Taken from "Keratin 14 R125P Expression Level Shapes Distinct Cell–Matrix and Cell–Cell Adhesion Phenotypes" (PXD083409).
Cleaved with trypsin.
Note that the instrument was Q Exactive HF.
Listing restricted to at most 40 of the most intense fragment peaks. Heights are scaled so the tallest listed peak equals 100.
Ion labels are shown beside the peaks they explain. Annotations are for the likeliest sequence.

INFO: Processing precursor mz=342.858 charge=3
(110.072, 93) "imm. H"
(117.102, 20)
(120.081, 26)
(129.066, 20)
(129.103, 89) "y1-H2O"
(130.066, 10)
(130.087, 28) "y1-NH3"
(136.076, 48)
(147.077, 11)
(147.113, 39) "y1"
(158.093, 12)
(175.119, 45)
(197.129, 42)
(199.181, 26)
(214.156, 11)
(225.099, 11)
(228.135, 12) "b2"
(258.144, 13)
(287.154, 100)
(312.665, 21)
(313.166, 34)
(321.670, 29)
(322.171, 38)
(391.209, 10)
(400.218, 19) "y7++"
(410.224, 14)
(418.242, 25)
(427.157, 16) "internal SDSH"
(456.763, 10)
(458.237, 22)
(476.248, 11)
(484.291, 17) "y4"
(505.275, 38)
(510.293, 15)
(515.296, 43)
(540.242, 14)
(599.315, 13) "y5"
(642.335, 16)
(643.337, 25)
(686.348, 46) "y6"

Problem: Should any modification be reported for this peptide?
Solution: Negative.

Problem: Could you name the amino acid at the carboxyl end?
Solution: Lysine, written K.

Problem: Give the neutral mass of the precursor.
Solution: Neutral mass = 3 × (m/z − 1.00728) = 1025.552 Da.

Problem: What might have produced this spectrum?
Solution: VQISDSHLK, 0.99